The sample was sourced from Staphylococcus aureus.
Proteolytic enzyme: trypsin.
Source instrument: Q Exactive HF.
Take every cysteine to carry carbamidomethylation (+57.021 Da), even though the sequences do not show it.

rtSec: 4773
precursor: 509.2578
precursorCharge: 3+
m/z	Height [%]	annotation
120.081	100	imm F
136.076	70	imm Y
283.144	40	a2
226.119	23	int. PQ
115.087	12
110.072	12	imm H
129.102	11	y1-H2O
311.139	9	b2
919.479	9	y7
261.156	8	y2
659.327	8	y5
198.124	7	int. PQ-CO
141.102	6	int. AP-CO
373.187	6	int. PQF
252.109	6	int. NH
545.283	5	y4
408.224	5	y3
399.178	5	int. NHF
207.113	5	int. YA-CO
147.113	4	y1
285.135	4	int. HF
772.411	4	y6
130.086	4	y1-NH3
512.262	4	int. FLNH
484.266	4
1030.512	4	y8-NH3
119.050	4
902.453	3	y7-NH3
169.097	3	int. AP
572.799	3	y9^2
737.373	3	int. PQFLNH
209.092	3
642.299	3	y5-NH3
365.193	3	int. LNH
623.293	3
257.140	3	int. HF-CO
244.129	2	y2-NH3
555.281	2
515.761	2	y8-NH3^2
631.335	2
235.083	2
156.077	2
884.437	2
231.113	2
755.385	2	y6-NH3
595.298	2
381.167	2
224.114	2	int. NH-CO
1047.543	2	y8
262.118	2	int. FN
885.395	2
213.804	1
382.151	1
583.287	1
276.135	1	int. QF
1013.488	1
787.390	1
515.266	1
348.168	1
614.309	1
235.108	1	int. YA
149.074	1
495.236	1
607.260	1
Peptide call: FYAPQFLNHFNK, secure, 99%
Chemical formula: C75H100N18O17; Monoisotopic mass: 1524.7514 Da; Precursor error: +0.1 ppm; Intensity explained: 87%; Backbone bonds with an ion: 10 of 11; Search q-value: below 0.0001; Species: Staphylococcus aureus